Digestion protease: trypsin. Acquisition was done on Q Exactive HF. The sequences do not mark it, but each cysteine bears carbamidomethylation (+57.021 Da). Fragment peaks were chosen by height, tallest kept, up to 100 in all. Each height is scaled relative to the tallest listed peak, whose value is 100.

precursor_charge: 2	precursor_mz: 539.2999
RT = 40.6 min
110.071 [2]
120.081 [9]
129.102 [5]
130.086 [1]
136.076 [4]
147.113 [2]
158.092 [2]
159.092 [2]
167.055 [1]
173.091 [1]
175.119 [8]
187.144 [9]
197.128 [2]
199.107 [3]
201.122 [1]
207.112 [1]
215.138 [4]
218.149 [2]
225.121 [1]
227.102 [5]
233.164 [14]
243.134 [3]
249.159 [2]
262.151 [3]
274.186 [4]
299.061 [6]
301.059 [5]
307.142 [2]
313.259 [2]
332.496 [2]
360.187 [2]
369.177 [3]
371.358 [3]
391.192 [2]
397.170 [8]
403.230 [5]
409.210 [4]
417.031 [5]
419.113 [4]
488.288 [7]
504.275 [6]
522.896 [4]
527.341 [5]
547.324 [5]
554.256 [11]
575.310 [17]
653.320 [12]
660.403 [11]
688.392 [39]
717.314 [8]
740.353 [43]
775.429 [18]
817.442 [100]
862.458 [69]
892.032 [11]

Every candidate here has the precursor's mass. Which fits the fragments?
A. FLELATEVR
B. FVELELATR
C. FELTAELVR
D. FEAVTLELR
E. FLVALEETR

Best fit: A
b and y ions with a match: 7 for A, 1 for B, 3 for C, 1 for D and 2 for E.

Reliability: 99%
Ions assigned:
ion	m/z
y(1)	175.119
y(2)	274.186
y(3)	403.230
y(4)	504.275
y(5)	575.310
y(6)	688.392
y(7)	817.442
y(1)-NH3	158.092
a(2)	233.164
immonium F	120.081